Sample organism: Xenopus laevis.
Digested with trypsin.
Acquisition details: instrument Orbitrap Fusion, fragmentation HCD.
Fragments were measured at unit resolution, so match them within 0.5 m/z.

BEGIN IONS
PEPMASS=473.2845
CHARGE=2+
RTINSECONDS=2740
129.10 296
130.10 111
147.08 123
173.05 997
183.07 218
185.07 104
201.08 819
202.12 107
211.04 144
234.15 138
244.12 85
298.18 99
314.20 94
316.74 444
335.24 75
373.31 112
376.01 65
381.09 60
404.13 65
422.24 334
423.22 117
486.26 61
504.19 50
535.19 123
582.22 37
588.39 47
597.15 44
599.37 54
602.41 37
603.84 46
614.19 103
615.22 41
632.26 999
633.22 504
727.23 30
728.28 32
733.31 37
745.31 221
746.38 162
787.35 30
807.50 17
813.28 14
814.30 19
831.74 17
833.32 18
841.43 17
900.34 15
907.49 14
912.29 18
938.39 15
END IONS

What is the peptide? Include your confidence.
SLLPISTSK (0.99)

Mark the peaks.
y1 at 147.08, y2 at 234.15, y3 at 335.24, y4 at 422.24, y5 at 535.19, y6 at 632.26, y6++ at 316.74, y7 at 745.31, y7++ at 373.31, b2 at 201.08, b3 at 314.20, y1-H2O at 129.10, y4-H2O at 404.13, b2-H2O at 183.07, a2 at 173.05, y4 isotope at 423.22, y6 isotope at 633.22

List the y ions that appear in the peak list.
y1, y2, y3, y4, y5, y6 and y7.

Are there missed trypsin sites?
The peptide contains none.

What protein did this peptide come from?
Gem-associated protein 5-like isoform X1 (LOC108710817, A0A8J1MKQ4), residues 851 to 859 (shared; other genes: 1).